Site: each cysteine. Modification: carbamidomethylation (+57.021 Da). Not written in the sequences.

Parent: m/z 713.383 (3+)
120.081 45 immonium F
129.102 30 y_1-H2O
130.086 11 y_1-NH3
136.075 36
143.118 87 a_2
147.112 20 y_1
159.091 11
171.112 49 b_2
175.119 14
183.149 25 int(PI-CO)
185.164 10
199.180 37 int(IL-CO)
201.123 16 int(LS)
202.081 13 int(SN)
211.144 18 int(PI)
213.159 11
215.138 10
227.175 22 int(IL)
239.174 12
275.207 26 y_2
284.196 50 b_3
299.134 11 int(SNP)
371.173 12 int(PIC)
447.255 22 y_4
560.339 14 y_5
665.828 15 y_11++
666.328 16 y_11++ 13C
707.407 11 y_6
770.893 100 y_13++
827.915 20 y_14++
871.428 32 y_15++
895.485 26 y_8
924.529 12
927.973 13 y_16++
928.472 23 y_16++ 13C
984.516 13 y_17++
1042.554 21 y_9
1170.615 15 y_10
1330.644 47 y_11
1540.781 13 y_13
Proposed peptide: GILLSNPICQFSTFIGDKK, 99%
Chemical formula: C97H156N24O28S
Matched intensity: 88%
Observed mass: 2137.127 Da

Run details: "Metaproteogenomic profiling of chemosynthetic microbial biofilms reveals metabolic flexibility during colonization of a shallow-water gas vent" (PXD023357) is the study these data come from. Enzyme used for proteolysis: trypsin.